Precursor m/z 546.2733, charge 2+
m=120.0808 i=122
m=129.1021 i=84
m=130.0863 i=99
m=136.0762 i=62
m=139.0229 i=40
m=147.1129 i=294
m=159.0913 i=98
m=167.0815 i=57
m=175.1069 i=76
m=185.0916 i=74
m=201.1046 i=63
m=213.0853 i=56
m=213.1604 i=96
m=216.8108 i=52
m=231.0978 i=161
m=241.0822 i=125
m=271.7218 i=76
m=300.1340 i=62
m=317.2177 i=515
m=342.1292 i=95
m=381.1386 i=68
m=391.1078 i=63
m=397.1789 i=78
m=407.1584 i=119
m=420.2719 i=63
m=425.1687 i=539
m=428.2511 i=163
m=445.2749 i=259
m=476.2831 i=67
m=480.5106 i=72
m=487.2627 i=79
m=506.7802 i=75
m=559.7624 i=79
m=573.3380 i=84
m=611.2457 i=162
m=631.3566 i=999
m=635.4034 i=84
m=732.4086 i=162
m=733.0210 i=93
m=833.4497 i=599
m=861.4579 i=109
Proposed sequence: EETTWQGLK
Assignment confidence: almost certain, 99%
Alternatives: none close
Mods: none
Molecular formula: C48H74N12O17
Calculated monoisotopic mass: 1090.5295 Da
Precursor error: +2.3 ppm
Matched intensity: 58%
Cleavages seen: 6 of 8
Protein: Very long-chain specific acyl-CoA dehydrogenase, mitochondrial (ACADVL, P49748)
Protein positions: 129-137
Species: Homo sapiens
Stretches of unproven order: G7-L8
Assignments:
y(1)-H2O: 129.1021
y(1)-NH3: 130.0863
y(1): 147.1129
imm(W): 159.0913
a(2): 231.0978
b(2)-H2O: 241.0822
y(3): 317.2177
b(3)-H2O: 342.1292
y(4)-NH3: 428.2511
y(4): 445.2749
y(5): 631.3566
y(6): 732.4086
y(7): 833.4497

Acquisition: Derived from Homo sapiens. Method used for fragmentation: HCD.